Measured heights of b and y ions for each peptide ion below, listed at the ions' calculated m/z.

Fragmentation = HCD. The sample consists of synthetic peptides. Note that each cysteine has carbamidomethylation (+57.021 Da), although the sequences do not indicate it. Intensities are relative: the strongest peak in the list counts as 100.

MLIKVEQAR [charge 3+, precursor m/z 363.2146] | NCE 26
[175.12,4] y1;
[245.13,8] b2;
[246.16,4] y2;
[301.67,1] y5++;
[358.22,1] b3;
[365.71,81] y6++;
[374.21,12] y3;
[422.26,61] y7++;
[478.80,58] y8++;
[503.26,36] y4;
[602.33,100] y5;
[730.42,50] y6;
[843.50,2] y7

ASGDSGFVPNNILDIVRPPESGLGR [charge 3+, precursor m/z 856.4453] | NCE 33
[159.08,3] b2;
[175.12,6] y1;
[216.10,1] b3;
[331.12,4] b4;
[418.16,2] b5;
[475.18,2] b6;
[489.28,4] y5;
[590.84,9] y11++;
[622.25,6] b7;
[648.36,2] y12++;
[704.90,3] y13++;
[761.44,2] y14++;
[812.43,6] y8;
[818.46,2] y15++;
[875.48,2] y16++;
[924.01,100] y17++;
[973.54,20] y18++;
[1047.08,6] y19++;
[1075.59,8] y20++;
[1112.06,1] b22++;
[1119.11,5] y21++;
[1180.68,1] y11

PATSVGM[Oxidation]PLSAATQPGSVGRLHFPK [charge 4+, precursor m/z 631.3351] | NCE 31
[147.11,21] y1;
[169.10,18] b2;
[244.17,36] y2;
[270.14,10] b3;
[357.18,5] b4;
[391.23,12] y3;
[456.25,6] b5;
[513.27,23] b6;
[597.84,43] y11++;
[621.68,16] y18+++;
[660.30,53] b7;
[661.87,13] y12++;
[712.39,19] y13++;
[747.91,32] y14++;
[760.39,20] b23+++;
[783.43,29] y15++;
[826.95,100] y16++;
[883.49,11] y17++;
[932.02,22] y18++;
[1194.67,19] y11

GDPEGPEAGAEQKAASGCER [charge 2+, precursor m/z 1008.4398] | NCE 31
[175.12,5] y1;
[456.17,4] b5;
[464.19,1] y3;
[521.21,5] y4;
[608.25,6] y5;
[667.81,2] y13++;
[679.28,8] y6;
[682.27,3] b7;
[750.32,9] y7;
[753.30,5] b8;
[780.86,12] y15++;
[809.37,24] y16++;
[873.89,1] y17++;
[878.41,5] y8;
[922.42,100] y18++;
[1006.47,5] y9;
[1010.41,1] b11;
[1135.52,4] y10;
[1138.46,1] b12;
[1206.55,2] y11;
[1263.57,11] y12;
[1334.61,4] y13;
[1560.71,2] y15

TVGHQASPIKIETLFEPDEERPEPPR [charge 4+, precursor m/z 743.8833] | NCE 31
[175.12,11] y1;
[201.12,15] b2;
[258.14,2] b3;
[272.17,2] y2;
[294.16,2] y7+++;
[341.17,3] b7++;
[369.22,57] y3;
[376.21,8] y6++;
[389.70,11] b8++;
[395.20,17] b4;
[440.74,18] y7++;
[446.24,2] b9++;
[505.26,36] y8++;
[510.29,5] b10++;
[523.26,17] b5;
[562.77,2] y9++;
[566.83,24] b11++;
[571.28,1] y14+++;
[594.30,16] b6;
[595.32,13] y5;
[611.30,72] y10++;
[631.35,19] b12++;
[651.99,2] y16+++;
[675.82,25] y11++;
[681.33,34] b7;
[681.87,9] b13++;
[694.69,15] y17+++;
[732.38,3] y18+++;
[738.41,7] b14++;
[749.35,100] y12++;
[751.42,5] y6;
[764.73,9] y19+++;
[778.38,4] b8;
[793.74,7] y20+++;
[805.89,39] y13++;
[817.42,10] y21+++;
[856.42,84] y14++;
[860.11,14] y22+++;
[868.77,3] b23+++;
[876.47,2] b16++;
[880.46,3] y7;
[891.47,51] b9;
[920.94,77] y15++;
[924.80,20] y24+++;
[977.48,50] y16++;
[1019.56,8] b10;
[1041.53,10] y17++;
[1146.60,5] y19++;
[1225.63,4] y21++

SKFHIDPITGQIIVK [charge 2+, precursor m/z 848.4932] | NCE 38
[147.11,100] y1;
[216.13,40] b2;
[246.18,52] y2;
[359.27,22] y3;
[500.26,51] b4;
[612.82,35] b11++;
[613.35,35] b5;
[728.37,51] b6;
[758.48,23] y7;
[938.51,34] b8;
[968.61,47] y9;
[1083.64,27] y10;
[1224.64,61] b11;
[1337.72,24] b12

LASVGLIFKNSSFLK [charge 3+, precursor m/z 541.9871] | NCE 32
[147.11,41] y1;
[185.13,48] b2;
[260.20,21] y2;
[485.77,11] y8++;
[598.86,11] y10++;
[627.37,74] y11++;
[676.90,16] y12++;
[695.37,16] y6;
[720.42,100] y13++;
[755.94,76] y14++;
[823.47,35] y7;
[970.54,60] y8;
[1083.62,27] y9

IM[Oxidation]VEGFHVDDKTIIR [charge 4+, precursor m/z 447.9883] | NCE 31
[175.12,45] y1;
[201.15,6] y3++;
[251.67,8] y4++;
[261.13,40] b2;
[288.20,80] y2;
[315.72,12] y5++;
[360.20,10] b3;
[366.21,5] y9+++;
[373.23,43] y6++;
[401.29,94] y3;
[430.75,11] y7++;
[434.24,4] y11+++;
[480.28,19] y8++;
[502.33,97] y4;
[510.28,11] y13+++;
[522.74,3] b9++;
[538.94,3] b14+++;
[546.26,2] b5;
[548.81,54] y9++;
[580.26,6] b10++;
[622.34,20] y10++;
[630.43,20] y5;
[650.85,79] y11++;
[715.38,100] y12++;
[745.46,16] y6;
[764.91,20] y13++;
[860.48,39] y7;
[959.55,25] y8;
[1096.61,4] y9

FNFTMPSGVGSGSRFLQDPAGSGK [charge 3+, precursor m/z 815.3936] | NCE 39
[147.11,26] y1;
[204.13,31] y2;
[262.12,100] b2;
[291.17,31] y3;
[348.19,50] y4;
[409.19,17] b3;
[419.22,23] y5;
[510.23,5] b4;
[516.28,95] y6;
[631.30,7] y7;
[660.34,4] y13++;
[732.37,5] y15++;
[902.45,10] y19++;
[1175.62,6] y11;
[1463.72,7] y15;
[1803.90,4] y19